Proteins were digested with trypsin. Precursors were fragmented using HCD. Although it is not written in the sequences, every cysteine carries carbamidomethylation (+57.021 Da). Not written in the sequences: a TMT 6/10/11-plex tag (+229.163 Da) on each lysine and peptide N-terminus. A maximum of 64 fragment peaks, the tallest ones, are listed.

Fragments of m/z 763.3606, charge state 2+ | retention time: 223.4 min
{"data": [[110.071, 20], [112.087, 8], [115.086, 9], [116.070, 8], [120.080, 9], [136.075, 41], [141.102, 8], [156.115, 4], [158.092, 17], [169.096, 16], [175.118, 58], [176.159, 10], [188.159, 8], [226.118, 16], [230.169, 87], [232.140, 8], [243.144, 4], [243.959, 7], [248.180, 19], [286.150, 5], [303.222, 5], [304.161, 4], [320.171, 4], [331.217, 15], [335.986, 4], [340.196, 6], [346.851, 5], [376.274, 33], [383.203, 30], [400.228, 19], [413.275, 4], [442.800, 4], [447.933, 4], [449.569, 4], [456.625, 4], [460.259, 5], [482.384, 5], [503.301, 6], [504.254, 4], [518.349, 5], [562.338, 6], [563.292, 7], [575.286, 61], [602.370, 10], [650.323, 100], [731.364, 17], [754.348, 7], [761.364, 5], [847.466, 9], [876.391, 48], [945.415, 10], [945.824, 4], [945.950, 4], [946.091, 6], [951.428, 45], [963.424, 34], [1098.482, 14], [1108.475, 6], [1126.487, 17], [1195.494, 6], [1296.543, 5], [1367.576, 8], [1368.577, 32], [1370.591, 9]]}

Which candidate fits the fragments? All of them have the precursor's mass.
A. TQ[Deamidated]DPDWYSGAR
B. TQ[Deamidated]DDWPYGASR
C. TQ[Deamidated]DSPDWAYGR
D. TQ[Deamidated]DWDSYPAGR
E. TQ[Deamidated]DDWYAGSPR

D = TQ[Deamidated]DWDSYPAGR. b and y ions matched in the spectrum: 6 for A, 8 for B, 7 for C, 14 for D and 8 for E.

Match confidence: 99%
Fragment ions: 112.087 imm(R-NH3), 136.075 imm(Y), 141.102 int. PA-CO, 158.092 y1-NH3, 169.096 int. PA, 175.118 y1, 226.118 int. PAG, 230.169 whole tag, 232.140 y2, 286.150 y3-NH3, 303.222 a1, 331.217 b1, 383.203 y4-NH3, 400.228 y4, 460.259 b2, 563.292 y5, 575.286 b3, 650.323 y6, 754.348 prec-H2O²⁺, 761.364 b4, 876.391 b5, 945.415 b6-H2O, 951.428 y8, 963.424 b6, 1108.475 b7-H2O, 1126.487 b7, 1195.494 y10